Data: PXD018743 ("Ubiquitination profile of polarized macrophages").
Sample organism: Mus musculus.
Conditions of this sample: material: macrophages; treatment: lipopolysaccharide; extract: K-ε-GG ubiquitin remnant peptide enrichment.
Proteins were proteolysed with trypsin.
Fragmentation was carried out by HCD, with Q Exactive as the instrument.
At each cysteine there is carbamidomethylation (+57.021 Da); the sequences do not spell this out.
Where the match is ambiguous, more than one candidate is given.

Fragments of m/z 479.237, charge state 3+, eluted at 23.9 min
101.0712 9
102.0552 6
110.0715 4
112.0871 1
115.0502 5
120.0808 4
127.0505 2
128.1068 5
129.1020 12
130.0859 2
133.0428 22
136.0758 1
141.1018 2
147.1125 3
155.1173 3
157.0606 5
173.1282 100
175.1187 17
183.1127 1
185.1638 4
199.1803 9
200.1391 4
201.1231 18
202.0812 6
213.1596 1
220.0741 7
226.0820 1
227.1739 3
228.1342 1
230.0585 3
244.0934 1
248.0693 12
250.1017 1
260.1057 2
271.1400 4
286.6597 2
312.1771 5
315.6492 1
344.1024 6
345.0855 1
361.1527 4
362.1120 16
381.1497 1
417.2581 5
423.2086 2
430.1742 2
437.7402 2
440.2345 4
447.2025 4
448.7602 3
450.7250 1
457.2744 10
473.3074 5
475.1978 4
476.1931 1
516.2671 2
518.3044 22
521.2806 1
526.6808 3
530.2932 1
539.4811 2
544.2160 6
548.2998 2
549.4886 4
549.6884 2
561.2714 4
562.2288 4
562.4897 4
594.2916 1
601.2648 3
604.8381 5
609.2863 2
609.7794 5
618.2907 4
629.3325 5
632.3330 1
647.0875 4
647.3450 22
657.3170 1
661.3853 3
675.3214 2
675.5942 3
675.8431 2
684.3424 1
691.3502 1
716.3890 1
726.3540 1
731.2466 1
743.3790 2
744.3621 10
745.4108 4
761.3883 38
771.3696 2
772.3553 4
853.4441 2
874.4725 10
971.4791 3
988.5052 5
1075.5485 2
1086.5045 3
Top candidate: TVCSNINETK(gg)R
P(correct): 0.99
Chemical formula: C56H98N20O22S
Cleavages seen: 8 of 10
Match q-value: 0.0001
Taxon: Mus musculus
Precursor neutral mass: 1434.689 Da
Order not fixed by the main ion series: T1-V2, S4-N5
Ion assignments:
y1 175.1187
y2 417.2581
y3 518.3044
y4 647.3450
y5 761.3883
y6 874.4725
y6 2+ 437.7402
y8 1075.5485
y9 2+ 618.2907
b2 201.1231
b3 361.1527
b5 562.2288
y4-H2O 629.3325
y5-H2O 743.3790
y5-NH3 744.3621
y9-H2O 2+ 609.2863
y9-NH3 2+ 609.7794
b2-H2O 183.1127
b4-H2O 430.1742
b5-H2O 544.2160
a2 173.1282
int(NI-CO) 200.1391
int(SN) 202.0812
int(CS-CO) 220.0741
int(NE-H2O) 226.0820
int(NI) 228.1342
int(CS-H2O) 230.0585
int(NE) 244.0934
int(CS) 248.0693
int(VC) 260.1057
int(CSN-H2O) 344.1024
int(CSN) 362.1120
int(CSNI) 475.1978
E immonium 102.0552
R-NH3 immonium 112.0871
C(cam) immonium 133.0428